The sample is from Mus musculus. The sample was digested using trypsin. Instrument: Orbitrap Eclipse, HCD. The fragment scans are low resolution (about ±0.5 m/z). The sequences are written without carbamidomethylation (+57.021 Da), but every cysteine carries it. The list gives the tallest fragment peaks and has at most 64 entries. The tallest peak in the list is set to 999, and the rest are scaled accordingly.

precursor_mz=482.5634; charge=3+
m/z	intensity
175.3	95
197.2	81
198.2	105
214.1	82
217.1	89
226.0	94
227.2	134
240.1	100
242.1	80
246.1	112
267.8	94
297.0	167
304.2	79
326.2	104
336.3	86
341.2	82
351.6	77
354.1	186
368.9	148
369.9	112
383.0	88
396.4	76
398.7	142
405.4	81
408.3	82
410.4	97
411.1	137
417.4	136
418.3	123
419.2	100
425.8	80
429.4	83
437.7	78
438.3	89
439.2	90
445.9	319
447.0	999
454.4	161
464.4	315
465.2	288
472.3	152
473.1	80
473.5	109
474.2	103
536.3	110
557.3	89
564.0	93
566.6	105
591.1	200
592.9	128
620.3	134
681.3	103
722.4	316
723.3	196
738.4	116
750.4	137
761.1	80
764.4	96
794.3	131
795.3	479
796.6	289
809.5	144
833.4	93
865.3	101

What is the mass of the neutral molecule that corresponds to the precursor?
Neutral mass = 3 × (m/z − 1.00728) = 1444.668 Da.

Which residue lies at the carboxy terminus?
K, that is, lysine.

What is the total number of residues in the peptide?
Residues: 14.

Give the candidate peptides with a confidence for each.
VPELDGAGSTEQDK [99%]

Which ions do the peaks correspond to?
* 197.2 = b2
* 326.2 = b3
* 383.0 = y7++
* 437.7 = y9-H2O++
* 439.2 = b4
* 447.0 = y9++
* 464.4 = b10++
* 536.3 = b5-H2O
* 592.9 = b12++
* 620.3 = y5
* 764.4 = y7